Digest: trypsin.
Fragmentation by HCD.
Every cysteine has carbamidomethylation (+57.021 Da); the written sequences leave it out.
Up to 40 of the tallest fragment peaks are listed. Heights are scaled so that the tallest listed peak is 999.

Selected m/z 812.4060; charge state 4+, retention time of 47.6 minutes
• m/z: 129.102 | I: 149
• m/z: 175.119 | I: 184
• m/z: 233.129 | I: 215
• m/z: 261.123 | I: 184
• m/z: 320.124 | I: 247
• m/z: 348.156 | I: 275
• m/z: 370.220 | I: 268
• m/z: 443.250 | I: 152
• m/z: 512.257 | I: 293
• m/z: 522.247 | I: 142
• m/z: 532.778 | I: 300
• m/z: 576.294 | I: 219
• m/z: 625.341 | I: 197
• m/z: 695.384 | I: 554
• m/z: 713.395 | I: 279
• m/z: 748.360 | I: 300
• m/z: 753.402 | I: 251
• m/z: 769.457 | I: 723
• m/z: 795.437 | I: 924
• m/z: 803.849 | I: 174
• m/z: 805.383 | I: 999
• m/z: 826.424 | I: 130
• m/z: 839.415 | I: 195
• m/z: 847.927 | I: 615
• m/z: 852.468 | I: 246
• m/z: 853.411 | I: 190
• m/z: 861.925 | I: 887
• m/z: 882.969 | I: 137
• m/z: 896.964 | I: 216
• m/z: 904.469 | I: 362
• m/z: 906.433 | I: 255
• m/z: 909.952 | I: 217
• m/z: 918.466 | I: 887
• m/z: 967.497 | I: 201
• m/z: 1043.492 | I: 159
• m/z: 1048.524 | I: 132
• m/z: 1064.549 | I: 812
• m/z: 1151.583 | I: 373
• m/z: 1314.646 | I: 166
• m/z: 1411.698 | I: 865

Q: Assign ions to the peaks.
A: 175.12 -> y1, 233.13 -> int(PY-CO), 261.12 -> int(PY), 348.16 -> int(PYS), 512.26 -> y4, 532.78 -> y9^2, 576.29 -> y10^2, 625.34 -> y5, 748.36 -> b12^2, 753.40 -> y6, 805.38 -> b13^2, 852.47 -> y7, 853.41 -> b14-NH3^2, 861.93 -> b14^2, 909.95 -> b15-NH3^2, 918.47 -> b15^2, 967.50 -> y8, 1048.52 -> b17^2, 1064.55 -> y9, 1151.58 -> y10, 1314.65 -> y11, 1411.70 -> y12

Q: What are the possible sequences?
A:
1. [+43.0058]-RPEIPTEQSREENLIPYSPDVQIHAER (high, 99%)

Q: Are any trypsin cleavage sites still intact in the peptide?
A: 1, located after R10.

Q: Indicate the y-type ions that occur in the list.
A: y1, y4, y5, y6, y7, y8, y9, y10, y11 and y12.

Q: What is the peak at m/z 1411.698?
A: Peak at m/z 1411.698, assigned y12: the last 12 residues (PYSPDVQIHAER), charge 1+.